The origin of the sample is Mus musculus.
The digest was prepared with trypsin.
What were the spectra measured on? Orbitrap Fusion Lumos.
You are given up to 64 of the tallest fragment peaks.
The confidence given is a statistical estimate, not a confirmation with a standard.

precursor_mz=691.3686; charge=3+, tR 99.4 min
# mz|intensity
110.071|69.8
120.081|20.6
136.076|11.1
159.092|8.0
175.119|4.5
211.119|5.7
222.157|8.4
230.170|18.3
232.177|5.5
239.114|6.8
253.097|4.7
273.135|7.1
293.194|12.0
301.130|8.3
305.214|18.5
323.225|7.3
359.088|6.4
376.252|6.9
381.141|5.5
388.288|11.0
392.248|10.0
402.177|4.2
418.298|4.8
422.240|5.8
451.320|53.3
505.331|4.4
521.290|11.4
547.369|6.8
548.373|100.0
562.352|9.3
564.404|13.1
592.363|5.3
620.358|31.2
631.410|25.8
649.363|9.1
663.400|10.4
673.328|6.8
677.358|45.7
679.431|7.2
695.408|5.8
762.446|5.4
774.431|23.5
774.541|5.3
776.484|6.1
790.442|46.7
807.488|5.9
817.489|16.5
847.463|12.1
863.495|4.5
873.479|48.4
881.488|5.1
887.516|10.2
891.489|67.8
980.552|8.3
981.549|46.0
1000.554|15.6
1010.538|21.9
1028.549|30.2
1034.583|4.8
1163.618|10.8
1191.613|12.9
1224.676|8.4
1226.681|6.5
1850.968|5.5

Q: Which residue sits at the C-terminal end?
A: That is lysine (K).

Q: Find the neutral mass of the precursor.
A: The neutral mass is 2071.084 Da, from (m/z − 1.00728) × 3.

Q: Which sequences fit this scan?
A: [TMTpro]-ADWLTHYWM[Oxidation]PK[TMTpro]
Conf.: 0.99

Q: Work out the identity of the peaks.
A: [(451.320, "y1"), (548.373, "y2"), (695.408, "y3"), (881.488, "y4"), (376.252, "b1"), (677.358, "b3"), (790.442, "b4"), (891.489, "b5"), (1028.549, "b6"), (1191.613, "b7"), (631.410, "y3-CH4SO"), (817.489, "y4-CH4SO"), (980.552, "y5-CH4SO"), (873.479, "b5-H2O"), (1010.538, "b6-H2O"), (649.363, "a3"), (762.446, "a4"), (863.495, "a5"), (1000.554, "a6"), (1163.618, "a7"), (211.119, "TH-CO internal"), (239.114, "TH internal"), (273.135, "HY-CO internal"), (301.130, "HY internal"), (402.177, "THY internal"), (110.071, "imm(H)"), (136.076, "imm(Y)"), (159.092, "imm(W)"), (305.214, "cleaved tag")]

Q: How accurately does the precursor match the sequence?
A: Since the calculated m/z is 691.3688, the error works out to -0.3 ppm.

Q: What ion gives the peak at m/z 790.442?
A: m/z 790.442: b4, the first 4 residues (ADWL), charge 1+.